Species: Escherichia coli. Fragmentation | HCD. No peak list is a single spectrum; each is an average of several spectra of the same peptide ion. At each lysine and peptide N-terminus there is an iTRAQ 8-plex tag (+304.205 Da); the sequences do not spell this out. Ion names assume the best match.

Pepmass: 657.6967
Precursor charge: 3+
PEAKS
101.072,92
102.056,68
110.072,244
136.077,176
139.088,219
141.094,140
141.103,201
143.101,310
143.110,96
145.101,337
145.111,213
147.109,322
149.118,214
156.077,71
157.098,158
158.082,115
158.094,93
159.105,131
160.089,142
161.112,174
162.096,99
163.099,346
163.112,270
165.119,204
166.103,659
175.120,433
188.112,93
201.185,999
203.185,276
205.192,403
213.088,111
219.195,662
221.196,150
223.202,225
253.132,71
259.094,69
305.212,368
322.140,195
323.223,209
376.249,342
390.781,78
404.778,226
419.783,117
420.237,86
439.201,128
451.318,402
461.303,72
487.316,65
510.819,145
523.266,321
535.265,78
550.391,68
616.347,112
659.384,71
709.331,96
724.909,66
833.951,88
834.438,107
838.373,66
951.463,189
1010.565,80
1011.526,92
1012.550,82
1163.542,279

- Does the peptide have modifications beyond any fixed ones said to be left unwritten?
  Yes (deamidation on N8).

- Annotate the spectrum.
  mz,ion
175.120,y1
523.266,y4
709.331,y6
838.373,y7
951.463,y8
1163.542,y10
376.249,b1
404.778,b2(2+)
510.819,b4(2+)
724.909,b8(2+)
158.094,y1-NH3
101.072,Q immonium
102.056,E immonium
136.077,Y immonium
305.212,tag ion

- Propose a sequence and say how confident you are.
  AKPDIEAN(+0.98)YQGR
Estimated probability: 99%
Competing matches: none found

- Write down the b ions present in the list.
  b1, b2, b4 and b8.

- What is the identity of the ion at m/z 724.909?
  Peak m/z 724.909 -> b8(2+): the first 8 residues (AKPDIEAN), charge 2+.